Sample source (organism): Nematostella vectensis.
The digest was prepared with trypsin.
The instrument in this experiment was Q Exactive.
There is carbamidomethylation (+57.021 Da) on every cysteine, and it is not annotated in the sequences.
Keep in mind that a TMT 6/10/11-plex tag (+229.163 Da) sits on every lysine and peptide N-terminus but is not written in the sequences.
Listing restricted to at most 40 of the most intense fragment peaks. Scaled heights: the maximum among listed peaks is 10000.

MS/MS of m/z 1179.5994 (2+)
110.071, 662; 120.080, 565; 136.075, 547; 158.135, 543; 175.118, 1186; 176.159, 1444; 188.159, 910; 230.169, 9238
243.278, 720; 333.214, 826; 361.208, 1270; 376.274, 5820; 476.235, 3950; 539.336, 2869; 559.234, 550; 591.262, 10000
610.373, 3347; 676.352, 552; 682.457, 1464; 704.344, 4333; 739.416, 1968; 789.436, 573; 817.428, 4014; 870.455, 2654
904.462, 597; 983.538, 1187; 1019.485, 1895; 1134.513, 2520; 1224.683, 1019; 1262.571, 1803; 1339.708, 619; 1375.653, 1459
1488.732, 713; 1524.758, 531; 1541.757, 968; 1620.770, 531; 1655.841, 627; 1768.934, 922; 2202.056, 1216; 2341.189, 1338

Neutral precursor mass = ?
Computed: 2357.184 Da. Method: (m/z − 1.00728) × 2.

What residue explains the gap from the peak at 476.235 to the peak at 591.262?
The spacing comes out at 115.027. That corresponds to aspartate (D), residue mass 115.027.

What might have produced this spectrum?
{"MDDLISDDQLIMEAYK": 0.99}

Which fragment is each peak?
| m/z | ion |
|---|---|
| 136.075 | immonium Y |
| 230.169 | intact tag |
| 333.214 | a1 |
| 361.208 | b1 |
| 376.274 | y1 |
| 476.235 | b2 |
| 539.336 | y2 |
| 591.262 | b3 |
| 610.373 | y3 |
| 676.352 | a4 |
| 704.344 | b4 |
| 739.416 | y4 |
| 789.436 | a5 |
| 817.428 | b5 |
| 870.455 | y5 |
| 904.462 | b6 |
| 983.538 | y6 |
| 1019.485 | b7 |
| 1134.513 | b8 |
| 1224.683 | y8 |
| 1262.571 | b9 |
| 1339.708 | y9 |
| 1375.653 | b10 |
| 1488.732 | b11 |
| 1541.757 | y11 |

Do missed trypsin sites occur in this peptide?
No missed cleavages.

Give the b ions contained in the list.
b1, b2, b3, b4, b5, b6, b7, b8, b9, b10 and b11.

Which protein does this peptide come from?
Liprin-beta-1/2 coiled-coil domain-containing protein (NEMVEDRAFT_v1g79986, A7RFP7), residues 19 to 34.

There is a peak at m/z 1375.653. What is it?
At m/z 1375.653 the ion is b10, which denotes the first 10 residues (MDDLISDDQL), charge 1+.